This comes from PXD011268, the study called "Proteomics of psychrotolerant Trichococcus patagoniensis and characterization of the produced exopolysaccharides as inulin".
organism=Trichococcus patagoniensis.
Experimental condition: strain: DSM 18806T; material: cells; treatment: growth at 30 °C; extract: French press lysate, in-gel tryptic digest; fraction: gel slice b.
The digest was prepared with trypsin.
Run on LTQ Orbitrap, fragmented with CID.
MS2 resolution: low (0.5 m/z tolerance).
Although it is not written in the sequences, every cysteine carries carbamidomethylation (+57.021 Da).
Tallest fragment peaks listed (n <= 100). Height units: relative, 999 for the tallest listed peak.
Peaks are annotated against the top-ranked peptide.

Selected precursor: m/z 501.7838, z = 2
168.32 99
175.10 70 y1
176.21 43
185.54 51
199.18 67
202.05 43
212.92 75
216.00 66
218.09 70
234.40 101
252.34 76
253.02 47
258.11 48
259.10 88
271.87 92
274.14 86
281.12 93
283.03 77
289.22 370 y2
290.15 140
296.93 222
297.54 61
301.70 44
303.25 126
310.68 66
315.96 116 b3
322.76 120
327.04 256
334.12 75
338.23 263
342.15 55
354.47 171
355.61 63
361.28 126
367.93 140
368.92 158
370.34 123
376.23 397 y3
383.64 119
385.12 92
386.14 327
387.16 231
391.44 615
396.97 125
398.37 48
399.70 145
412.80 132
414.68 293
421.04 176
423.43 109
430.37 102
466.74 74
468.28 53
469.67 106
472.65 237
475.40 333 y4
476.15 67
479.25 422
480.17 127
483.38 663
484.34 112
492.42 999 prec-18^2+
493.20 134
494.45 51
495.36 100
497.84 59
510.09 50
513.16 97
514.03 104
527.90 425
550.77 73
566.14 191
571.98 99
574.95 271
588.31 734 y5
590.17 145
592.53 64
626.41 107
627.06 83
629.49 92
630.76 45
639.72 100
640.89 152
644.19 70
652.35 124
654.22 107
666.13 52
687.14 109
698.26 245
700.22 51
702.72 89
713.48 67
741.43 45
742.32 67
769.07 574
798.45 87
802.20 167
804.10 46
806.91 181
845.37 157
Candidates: {"ISDVIVSNR": 0.99}
Mods: none
Chemical formula: C42H75N13O15
Monoisotopic mass: 1001.5506 Da
Explained intensity: 19%
Bonds covered: 6 of 8
Protein match: UDP-glucose 6-dehydrogenase (C8U37_10235, A0A2T5IQ34)
Position in protein: 360-368
Taxon: Trichococcus patagoniensis
Precursor neutral mass: 1001.553 Da
Residues whose order the peaks leave open: I1-D3